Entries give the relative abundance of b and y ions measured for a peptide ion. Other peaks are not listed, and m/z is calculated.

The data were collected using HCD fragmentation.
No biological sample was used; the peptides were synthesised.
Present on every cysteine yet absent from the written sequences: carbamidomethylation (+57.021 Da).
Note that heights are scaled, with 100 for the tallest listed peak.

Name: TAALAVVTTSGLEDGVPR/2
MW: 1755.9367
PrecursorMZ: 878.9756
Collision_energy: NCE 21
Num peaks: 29
173.092 6 b2
175.119 8 y1
244.129 13 b3
272.172 100 y2
357.213 12 b4
371.240 8 y3
428.250 47 b5
527.319 65 b6
543.289 17 y5
626.387 44 b7
672.331 26 y6
727.435 27 b8
757.415 5 y15^2
785.415 12 y7
792.933 4 y16^2
828.483 8 b9
842.437 75 y8
915.515 8 b10
929.469 60 y9
1030.516 48 y10
1085.620 8 b12
1131.564 94 y11
1214.663 11 b13
1230.632 95 y12
1329.690 52 b14
1329.701 52 y13
1386.711 9 b15
1400.738 20 y14
1485.780 26 b16

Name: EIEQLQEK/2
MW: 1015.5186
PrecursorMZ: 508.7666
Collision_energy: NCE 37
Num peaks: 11
147.113 48 y1
243.134 24 b2
259.153 6 y4^2
276.155 73 y2
323.182 1 y5^2
404.214 58 y3
517.298 100 y4
613.319 1 b5
645.357 33 y5
774.399 69 y6
887.483 3 y7

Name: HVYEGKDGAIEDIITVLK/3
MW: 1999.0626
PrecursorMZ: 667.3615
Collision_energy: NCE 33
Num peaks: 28
147.113 100 y1
237.135 92 b2
260.197 36 y2
359.265 13 y3
400.198 6 b3
415.196 16 b7^2
460.313 27 y4
479.225 4 b9^2
529.241 10 b4
535.767 5 b10^2
573.397 7 y5
586.262 7 b5
600.288 7 b11^2
657.802 35 b12^2
686.481 13 y6
714.344 38 b13^2
714.357 38 b6
736.422 13 y14^2
770.886 7 b14^2
801.508 19 y7
821.410 7 b15^2
882.475 36 y16^2
930.551 58 y8
932.009 12 y17^2
957.442 16 b9
1043.635 17 y9
1171.693 8 y11
1286.720 5 y12

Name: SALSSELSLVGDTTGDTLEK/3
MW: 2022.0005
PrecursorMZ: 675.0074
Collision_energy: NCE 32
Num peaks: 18
147.113 42 y1
159.076 100 b2
272.160 55 b3
276.155 21 y2
359.193 20 b4
490.287 29 y4
575.267 11 b6
605.314 10 y5
662.336 42 y6
688.351 14 b7
763.383 33 y7
775.383 16 b8
864.431 25 y8
888.467 10 b9
979.458 17 y9
1036.479 95 y10
1135.548 28 y11
1335.664 9 y13

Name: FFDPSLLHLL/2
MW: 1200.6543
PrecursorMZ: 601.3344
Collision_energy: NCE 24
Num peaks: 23
132.102 1 y1
245.186 3 y2
295.144 53 b2
348.226 1 y6^2
382.245 11 y3
396.753 17 y7^2
410.171 73 b3
454.266 20 y8^2
479.245 3 b8^2
495.329 8 y4
507.224 1 b4
527.800 3 y9^2
535.787 6 b9^2
594.256 1 b5
608.413 3 y5
695.445 6 y6
707.340 3 b6
792.498 100 y7
820.424 3 b7
907.525 96 y8
957.483 2 b8
1054.593 9 y9
1070.567 1 b9

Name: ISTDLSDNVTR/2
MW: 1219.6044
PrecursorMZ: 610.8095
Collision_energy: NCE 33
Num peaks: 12
175.119 40 y1
201.123 48 b2
276.167 14 y2
417.198 21 b4
489.278 29 y4
530.282 6 b5
604.305 29 y5
691.337 100 y6
804.421 48 y7
919.448 42 y8
1020.496 46 y9
1107.528 52 y10

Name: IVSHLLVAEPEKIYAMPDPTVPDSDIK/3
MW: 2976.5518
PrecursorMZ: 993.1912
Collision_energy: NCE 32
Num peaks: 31
147.113 11 y1
213.160 5 b2
260.197 17 y2
437.251 19 b4
462.256 15 y4
486.256 5 y9^2
550.335 40 b5
577.283 3 y5
592.296 2 y11^2
663.419 27 b6
674.336 100 y6
715.424 9 b13^2
762.487 26 b7
773.404 10 y7
796.956 3 b14^2
831.408 4 y15^2
833.524 9 b8
874.452 5 y8
962.567 35 b9
971.504 69 y9
1086.531 7 y10
1158.077 2 y21^2
1183.584 43 y11
1188.662 9 b11
1314.625 10 y12
1385.662 9 y13
1429.841 2 b13
1548.725 6 y14
1661.809 3 y15
1663.942 2 b15
1794.982 3 b16

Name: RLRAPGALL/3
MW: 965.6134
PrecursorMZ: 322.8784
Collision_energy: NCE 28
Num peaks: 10
132.102 43 y1
213.650 2 b3^2
245.186 3 y2
249.169 3 b4^2
326.206 27 b6^2
361.725 100 b7^2
418.267 32 b8^2
426.294 1 b3
651.405 5 b6
722.442 18 b7